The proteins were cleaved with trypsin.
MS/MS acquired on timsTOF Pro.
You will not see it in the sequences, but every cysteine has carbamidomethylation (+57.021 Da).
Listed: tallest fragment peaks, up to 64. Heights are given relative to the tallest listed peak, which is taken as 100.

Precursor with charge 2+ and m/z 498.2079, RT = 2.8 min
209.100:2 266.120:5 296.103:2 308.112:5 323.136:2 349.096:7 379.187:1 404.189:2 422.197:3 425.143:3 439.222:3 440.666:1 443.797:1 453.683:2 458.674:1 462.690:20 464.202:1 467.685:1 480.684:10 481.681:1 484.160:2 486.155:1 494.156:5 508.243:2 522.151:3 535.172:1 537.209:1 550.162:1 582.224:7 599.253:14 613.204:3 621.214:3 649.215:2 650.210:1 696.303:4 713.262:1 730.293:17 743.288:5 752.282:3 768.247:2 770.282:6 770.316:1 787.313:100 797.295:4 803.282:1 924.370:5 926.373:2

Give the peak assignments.
y3 +YTR 439.222, y4 +C 599.253, y5 +M 730.293, y6 +G 787.313, y7 +H 924.370, y7 2+ 462.690, b2 +AH 209.100, b3 +G 266.120, y3-NH3 422.197, y4-NH3 582.224, y5-NH3 713.262, y6-NH3 770.282, y7-H2O 2+ 453.683, b7-H2O 803.282, int. GMC 349.096, int. CYT 425.143, int. HGMC 486.155

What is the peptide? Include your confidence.
AHGMCYTR 99%

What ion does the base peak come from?
You are looking at y6 at m/z 787.313, which corresponds to the last 6 residues (GMCYTR), charge 1+.

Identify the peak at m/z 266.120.
m/z 266.120 is labelled b3, which refers to the first 3 residues (AHG), charge 1+.

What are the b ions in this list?
b2 and b3.